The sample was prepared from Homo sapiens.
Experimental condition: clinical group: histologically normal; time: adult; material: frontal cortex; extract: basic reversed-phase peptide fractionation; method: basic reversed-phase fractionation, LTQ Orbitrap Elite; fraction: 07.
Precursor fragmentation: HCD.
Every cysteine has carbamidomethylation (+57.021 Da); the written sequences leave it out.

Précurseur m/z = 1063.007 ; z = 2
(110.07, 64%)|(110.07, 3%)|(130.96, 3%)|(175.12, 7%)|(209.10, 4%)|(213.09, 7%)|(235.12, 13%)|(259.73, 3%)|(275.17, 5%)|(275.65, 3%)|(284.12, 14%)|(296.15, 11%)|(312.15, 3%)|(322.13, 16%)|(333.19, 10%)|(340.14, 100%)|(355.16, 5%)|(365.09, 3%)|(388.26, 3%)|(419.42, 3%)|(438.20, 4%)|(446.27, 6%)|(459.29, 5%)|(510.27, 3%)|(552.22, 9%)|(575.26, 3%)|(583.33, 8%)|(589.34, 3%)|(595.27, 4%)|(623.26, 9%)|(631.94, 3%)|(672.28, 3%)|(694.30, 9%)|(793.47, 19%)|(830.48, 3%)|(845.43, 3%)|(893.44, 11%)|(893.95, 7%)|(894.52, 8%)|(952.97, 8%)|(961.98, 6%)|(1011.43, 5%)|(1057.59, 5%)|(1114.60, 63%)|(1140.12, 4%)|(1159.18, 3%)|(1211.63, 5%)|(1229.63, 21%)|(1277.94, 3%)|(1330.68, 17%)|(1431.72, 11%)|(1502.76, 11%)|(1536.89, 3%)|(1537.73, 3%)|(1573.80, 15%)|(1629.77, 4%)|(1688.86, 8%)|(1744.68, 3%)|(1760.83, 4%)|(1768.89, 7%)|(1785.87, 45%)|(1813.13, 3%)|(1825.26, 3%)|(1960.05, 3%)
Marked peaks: 175.12: y1, 333.19: y3, 446.27: y4, 583.33: y5, 793.47: y7, 894.52: y8, 1057.59: y9, 1114.60: y10, 1229.63: y11, 1330.68: y12, 1431.72: y13, 1502.76: y14, 1573.80: y15, 1785.87: y17, 893.44: y17 2+, 961.98: y18 2+, 340.14: b3, 552.22: b5, 623.26: b6, 694.30: b7, 1011.43: b10, 1211.63: y11-H2O, 952.97: y18-H2O 2+, 322.13: b3-H2O, 312.15: a3, 595.27: a6, 209.10: internal AH, 213.09: internal PD, 235.12: internal HP, 284.12: internal PDA, 355.16: internal PDAA, 110.07: immonium H
Candidate sequences:
  MAHPDAATTN[Deamidated]GYTPLHISAR 99%
Elemental formula: C91H141N27O30S; Calculated monoisotopic mass: 2124.0058 Da; Cleavages seen: 15 of 19